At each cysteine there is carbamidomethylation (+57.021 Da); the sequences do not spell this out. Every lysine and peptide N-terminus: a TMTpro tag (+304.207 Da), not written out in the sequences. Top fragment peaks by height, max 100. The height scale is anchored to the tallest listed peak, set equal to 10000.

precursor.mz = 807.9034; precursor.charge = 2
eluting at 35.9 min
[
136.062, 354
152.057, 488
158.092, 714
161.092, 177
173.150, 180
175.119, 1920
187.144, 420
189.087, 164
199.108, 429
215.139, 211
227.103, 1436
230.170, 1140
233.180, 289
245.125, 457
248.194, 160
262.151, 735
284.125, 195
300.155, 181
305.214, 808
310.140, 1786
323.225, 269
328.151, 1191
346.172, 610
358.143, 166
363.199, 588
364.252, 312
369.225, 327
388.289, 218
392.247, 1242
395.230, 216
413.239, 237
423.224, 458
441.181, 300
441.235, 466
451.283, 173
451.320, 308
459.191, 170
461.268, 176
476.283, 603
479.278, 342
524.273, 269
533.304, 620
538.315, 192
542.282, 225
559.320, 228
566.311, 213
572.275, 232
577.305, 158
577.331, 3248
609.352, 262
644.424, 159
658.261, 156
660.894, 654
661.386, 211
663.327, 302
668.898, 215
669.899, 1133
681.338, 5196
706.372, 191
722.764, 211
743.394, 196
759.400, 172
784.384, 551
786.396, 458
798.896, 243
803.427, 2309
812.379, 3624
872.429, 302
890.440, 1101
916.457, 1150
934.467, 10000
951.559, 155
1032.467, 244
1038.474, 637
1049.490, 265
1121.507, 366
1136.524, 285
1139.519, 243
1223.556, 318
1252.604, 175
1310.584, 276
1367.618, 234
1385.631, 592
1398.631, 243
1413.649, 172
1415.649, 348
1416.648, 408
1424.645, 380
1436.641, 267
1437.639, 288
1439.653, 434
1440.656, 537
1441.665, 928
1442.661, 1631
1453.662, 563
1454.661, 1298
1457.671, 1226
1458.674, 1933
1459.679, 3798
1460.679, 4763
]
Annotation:
y1-NH3+: 158.09
internal TS-CO: 161.09
y1+: 175.12
internal TI-CO: 187.14
internal TS: 189.09
internal PE-CO: 199.11
internal TI: 215.14
internal PE: 227.10
y2-NH3+: 245.13
y2+: 262.15
whole tag: 305.21
internal PET-H2O: 310.14
internal PET: 328.15
y3-NH3+: 346.17
internal MPE: 358.14
y3+: 363.20
a1+: 364.25
b1+: 392.25
internal PETI: 441.24
a2+: 451.28
internal MPET: 459.19
b2-H2O+: 461.27
y4+: 476.28
b2+: 479.28
a3+: 538.32
internal PETIT: 542.28
y5-H2O+: 559.32
b3+: 566.31
y5+: 577.33
b4-H2O+: 663.33
b4+: 681.34
y6+: 706.37
a5+: 784.38
y7-NH3+: 786.40
precursor-H2O++: 798.90
y7+: 803.43
b5+: 812.38
y8-H2O+: 916.46
y8+: 934.47
y9-NH3+: 1032.47
b7+: 1038.47
y9+: 1049.49
b8-H2O+: 1121.51
y10+: 1136.52
b8+: 1139.52
y11+: 1223.56
b9+: 1252.60
ID: SSSDMPETITSR
Assignment confidence: 99%
Modified residues: only the fixed ones | Explained intensity: 59% | Bonds covered: 11 of 11 | Stretches of unproven order: none

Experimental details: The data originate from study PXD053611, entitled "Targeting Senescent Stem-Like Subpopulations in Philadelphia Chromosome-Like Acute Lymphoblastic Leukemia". The sample is from Mus musculus. The study looks for mechanisms of therapeutic escape in CRLF2-rearranged Ph-like acute lymphoblastic leukemia patient-derived xenografts treated in vivo with the JAK inhibitor ruxolitinib. Leukemia cells harvested at five treatment timepoints from two xenograft models were combined in one TMT16 phosphoproteomics pool. The pool was fractionated, and each run is one fraction. Sample details: run type: fraction series; material: leukemia cells from xenograft; health: CRLF2-rearranged Ph-like B-cell acute lymphoblastic leukemia; treatment: ruxolitinib in vivo; extract: TiO2 phosphopeptide enrichment; mixed channels: ruxolitinib 0, 3, 7, 28, 56 days in two xenograft models; fraction: 13. Digestion was done with trypsin. MS2 spectra: HCD, acquired on Q Exactive HF.